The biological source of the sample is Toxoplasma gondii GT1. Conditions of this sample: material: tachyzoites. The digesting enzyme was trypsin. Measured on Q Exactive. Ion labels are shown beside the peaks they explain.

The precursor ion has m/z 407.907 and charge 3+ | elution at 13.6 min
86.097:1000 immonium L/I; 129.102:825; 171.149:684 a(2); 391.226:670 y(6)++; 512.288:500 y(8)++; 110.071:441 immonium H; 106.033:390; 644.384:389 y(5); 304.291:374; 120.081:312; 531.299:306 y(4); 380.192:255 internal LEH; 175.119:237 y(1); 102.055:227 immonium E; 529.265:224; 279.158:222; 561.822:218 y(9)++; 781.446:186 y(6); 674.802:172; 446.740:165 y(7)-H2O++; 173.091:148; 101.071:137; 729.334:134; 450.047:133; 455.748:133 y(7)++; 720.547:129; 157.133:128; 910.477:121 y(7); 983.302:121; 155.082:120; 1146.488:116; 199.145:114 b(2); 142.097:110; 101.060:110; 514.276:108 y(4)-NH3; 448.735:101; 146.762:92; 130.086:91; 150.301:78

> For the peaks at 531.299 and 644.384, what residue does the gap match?
The distance between the peaks is 113.085, which fits the residue mass of leucine or isoleucine (L/I), 113.084.

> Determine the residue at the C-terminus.
Arginine (R)

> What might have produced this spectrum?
{"VVLEHLNNKR": 0.99}

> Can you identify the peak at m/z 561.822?
m/z 561.822 = y(9)++; the last 9 residues (VLEHLNNKR), charge 2+.

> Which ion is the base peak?
The peak at m/z 86.097 is immonium L/I: the immonium ion of leucine or isoleucine.